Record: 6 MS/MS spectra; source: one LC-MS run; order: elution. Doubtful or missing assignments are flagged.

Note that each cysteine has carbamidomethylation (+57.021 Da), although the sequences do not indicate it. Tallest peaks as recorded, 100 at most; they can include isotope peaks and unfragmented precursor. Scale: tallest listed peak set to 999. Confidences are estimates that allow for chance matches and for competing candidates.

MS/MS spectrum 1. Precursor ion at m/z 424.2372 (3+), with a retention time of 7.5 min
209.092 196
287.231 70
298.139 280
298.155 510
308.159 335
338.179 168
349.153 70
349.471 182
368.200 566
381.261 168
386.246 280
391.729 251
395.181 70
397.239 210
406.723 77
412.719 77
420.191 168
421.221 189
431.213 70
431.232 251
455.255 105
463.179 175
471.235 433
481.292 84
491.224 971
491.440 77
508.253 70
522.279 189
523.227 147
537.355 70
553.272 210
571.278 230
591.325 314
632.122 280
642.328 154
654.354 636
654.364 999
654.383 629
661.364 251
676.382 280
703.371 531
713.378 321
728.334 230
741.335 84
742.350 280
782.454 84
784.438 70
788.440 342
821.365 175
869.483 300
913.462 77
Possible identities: {"KWSSKPGNPAAK": 0.90}
Molecular formula: C57H91N17O16; Error: +5.3 ppm
Ion assignments:
298.155  b2-NH3
386.246  y4
391.729  y8²⁺
471.235  b4-H2O
654.354  y7
782.454  y8
869.483  y9

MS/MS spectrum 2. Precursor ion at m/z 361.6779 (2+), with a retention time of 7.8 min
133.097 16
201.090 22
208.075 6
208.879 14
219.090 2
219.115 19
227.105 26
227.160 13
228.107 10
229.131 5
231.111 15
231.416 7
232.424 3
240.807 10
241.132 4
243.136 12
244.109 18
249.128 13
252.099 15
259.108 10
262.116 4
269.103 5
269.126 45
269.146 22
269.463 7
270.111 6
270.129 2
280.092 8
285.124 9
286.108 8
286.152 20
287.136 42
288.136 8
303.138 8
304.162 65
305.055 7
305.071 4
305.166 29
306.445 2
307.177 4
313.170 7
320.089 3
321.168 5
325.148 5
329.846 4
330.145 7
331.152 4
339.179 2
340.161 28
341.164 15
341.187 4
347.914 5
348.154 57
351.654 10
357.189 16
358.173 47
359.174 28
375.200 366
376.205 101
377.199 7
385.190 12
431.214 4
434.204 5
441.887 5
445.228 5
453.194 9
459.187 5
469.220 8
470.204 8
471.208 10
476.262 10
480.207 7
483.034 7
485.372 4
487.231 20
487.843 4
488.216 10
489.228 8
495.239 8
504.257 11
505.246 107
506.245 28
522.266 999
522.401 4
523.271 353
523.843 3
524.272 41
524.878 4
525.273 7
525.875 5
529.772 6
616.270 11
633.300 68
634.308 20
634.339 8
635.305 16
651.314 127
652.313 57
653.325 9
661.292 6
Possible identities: {"LNFGNSA": 0.65, "none of these": 0.35}
Ion assignments:
330.145  y4-H2O
348.154  y4
357.189  b3-H2O
358.173  b3-NH3
375.200  b3
376.205  b3 13C
616.270  b6-NH3
633.300  b6
634.308  b6 13C

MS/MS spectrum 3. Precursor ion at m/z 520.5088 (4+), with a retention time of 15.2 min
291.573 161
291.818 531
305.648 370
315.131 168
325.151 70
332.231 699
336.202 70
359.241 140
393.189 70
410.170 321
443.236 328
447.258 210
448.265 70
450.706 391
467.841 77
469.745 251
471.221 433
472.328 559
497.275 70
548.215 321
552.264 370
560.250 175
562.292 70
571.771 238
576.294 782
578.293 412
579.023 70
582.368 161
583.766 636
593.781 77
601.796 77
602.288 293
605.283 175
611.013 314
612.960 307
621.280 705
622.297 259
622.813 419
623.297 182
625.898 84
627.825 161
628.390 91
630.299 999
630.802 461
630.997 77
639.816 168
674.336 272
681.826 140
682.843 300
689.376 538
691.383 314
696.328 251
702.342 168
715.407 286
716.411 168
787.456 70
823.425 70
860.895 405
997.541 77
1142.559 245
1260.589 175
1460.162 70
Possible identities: {"RGQTCVVHYTGMLEDGKK": 0.99}
Molecular formula: C87H143N27O28S2; Error: +1.1 ppm
Ion assignments:
332.231  y3
336.202  int. VVH
443.236  b4
447.258  y4
448.265  y4 13C
469.745  b8²⁺
576.294  y5
601.796  b10²⁺
602.288  b16³⁺
630.299  b11²⁺
630.802  b11²⁺ 13C
639.816  y11²⁺
689.376  y6
702.342  b6
860.895  y15-NH3²⁺
1260.589  y11-H2O

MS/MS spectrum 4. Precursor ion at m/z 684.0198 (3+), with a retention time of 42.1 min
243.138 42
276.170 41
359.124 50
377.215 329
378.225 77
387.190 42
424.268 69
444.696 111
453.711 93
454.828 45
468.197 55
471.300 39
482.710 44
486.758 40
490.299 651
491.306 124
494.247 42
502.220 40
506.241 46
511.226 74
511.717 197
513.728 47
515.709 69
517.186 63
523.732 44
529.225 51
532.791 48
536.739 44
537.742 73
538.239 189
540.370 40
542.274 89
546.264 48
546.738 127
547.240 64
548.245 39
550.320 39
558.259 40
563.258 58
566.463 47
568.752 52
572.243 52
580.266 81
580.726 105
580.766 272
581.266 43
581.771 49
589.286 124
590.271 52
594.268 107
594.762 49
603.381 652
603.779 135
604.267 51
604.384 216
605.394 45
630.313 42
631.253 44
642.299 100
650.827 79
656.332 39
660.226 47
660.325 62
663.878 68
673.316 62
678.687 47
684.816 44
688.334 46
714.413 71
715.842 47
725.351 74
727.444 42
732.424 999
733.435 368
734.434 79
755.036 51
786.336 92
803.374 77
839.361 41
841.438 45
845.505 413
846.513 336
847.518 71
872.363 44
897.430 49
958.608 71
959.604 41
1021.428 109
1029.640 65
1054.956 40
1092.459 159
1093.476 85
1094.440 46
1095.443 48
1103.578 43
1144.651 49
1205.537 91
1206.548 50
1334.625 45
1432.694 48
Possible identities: {"SMKGTGTNEDALIEILTTR": 0.99}
Molecular formula: C85H148N24O32S; Error: -1.8 ppm; From protein: Annexin A3 (ANXA3, A0AC11B6B5); Protein positions: 102-120
Ion assignments:
276.170  y2
377.215  y3
444.696  b9-H2O²⁺
453.711  b9²⁺
490.299  y4
491.306  y4 13C
502.220  b10-H2O²⁺
511.226  b10²⁺
546.738  b11²⁺
547.240  b11²⁺ 13C
594.268  b12-H2O²⁺
603.381  y5
604.384  y5 13C
650.827  b13-H2O²⁺
714.413  y6-H2O
715.842  b14-NH3²⁺
732.424  y6
845.505  y7
846.513  y7 13C
847.518  y7 13C2
958.608  y8
959.604  y8 13C
1021.428  b10
1029.640  y9
1092.459  b11
1144.651  y10
1205.537  b12
1206.548  b12 13C

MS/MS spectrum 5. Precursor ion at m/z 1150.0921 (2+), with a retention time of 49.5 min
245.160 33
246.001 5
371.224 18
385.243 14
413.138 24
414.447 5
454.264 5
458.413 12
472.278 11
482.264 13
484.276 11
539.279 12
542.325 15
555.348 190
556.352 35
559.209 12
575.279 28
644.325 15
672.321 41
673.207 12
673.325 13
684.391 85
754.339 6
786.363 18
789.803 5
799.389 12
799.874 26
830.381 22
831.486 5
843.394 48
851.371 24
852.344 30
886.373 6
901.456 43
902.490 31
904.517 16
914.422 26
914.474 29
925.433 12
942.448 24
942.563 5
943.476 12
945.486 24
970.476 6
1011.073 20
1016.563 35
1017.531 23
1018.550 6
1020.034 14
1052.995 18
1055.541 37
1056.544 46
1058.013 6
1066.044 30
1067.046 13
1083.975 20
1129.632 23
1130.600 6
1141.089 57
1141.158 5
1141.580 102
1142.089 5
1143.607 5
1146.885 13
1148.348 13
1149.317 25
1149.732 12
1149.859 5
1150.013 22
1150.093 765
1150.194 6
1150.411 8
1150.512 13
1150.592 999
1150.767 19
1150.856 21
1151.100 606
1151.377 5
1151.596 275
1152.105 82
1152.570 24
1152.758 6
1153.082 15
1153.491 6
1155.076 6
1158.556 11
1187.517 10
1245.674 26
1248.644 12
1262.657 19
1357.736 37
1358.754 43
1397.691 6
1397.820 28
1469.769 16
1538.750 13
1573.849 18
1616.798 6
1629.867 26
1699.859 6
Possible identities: {"LGLESGDGGGVIDLNAFEPTLPK": 0.90}
Molecular formula: C102H163N25O35; Error: -2.0 ppm
Ion assignments:
482.264  b5-H2O
539.279  b6-H2O
555.348  y5
556.352  y5 13C
644.325  a7
672.321  b7
673.325  b7 13C
684.391  y6
786.363  b9
843.394  b10
902.490  y8
942.448  b11
1055.541  b12
1056.544  y21-NH3²⁺
1129.632  y10
1141.089  precursor-H2O²⁺
1141.580  precursor-NH3²⁺
1142.089  precursor-NH3²⁺ 13C
1150.093  precursor²⁺
1152.570  b13-H2O
1357.736  y12
1397.691  b15

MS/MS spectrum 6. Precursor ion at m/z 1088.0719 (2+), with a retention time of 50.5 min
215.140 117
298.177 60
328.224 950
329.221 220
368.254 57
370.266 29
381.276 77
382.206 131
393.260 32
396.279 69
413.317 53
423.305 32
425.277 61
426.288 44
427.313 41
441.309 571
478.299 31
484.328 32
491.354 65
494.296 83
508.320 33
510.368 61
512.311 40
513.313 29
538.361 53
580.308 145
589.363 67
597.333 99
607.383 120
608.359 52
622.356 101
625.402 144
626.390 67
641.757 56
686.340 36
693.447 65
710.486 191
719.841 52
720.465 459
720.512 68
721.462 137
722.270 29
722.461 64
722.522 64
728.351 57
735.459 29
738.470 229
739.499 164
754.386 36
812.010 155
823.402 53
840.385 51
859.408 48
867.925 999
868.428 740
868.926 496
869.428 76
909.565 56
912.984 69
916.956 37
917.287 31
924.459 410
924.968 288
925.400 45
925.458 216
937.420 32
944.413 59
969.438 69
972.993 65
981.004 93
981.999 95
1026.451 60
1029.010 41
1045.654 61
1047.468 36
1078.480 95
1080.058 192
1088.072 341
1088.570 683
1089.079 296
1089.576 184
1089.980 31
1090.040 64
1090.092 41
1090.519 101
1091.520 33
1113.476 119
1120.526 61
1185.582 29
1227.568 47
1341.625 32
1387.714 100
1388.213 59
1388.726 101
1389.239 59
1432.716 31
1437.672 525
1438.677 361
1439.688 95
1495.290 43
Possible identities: {"TLILPSLPLNSADEMYELR": 0.99}
Molecular formula: C97H159N23O31S; Error: -0.0 ppm
Ion assignments:
215.140  b2
298.177  int. LPS
328.224  b3
423.305  b4-H2O
441.309  b4
538.361  b5
580.308  y4
607.383  b6-H2O
622.356  int. PSLPLN
625.402  b6
720.465  b7-H2O
721.462  b7-H2O 13C
722.461  b7-H2O 13C2
738.470  b7
840.385  y6
859.408  y15-NH3²⁺
867.925  y15²⁺
868.428  y15²⁺ 13C
868.926  y15²⁺ 13C2
869.428  y15²⁺ 13C3
924.459  y16²⁺
924.968  y16²⁺ 13C
937.420  y7-H2O
981.004  y17²⁺
1026.451  y8
1088.072  precursor²⁺
1088.570  precursor²⁺ 13C
1089.079  precursor²⁺ 13C2
1089.576  precursor²⁺ 13C3
1113.476  y9
1437.672  y12
1438.677  y12 13C
1439.688  y12 13C2

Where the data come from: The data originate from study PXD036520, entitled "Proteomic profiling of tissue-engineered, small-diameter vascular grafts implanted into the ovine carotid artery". Sample origin: Ovis aries. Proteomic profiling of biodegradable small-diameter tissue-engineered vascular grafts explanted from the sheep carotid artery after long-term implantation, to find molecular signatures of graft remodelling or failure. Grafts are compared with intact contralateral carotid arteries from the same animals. Peptides were generated by digestion with trypsin. Instrument for these spectra: timsTOF Pro.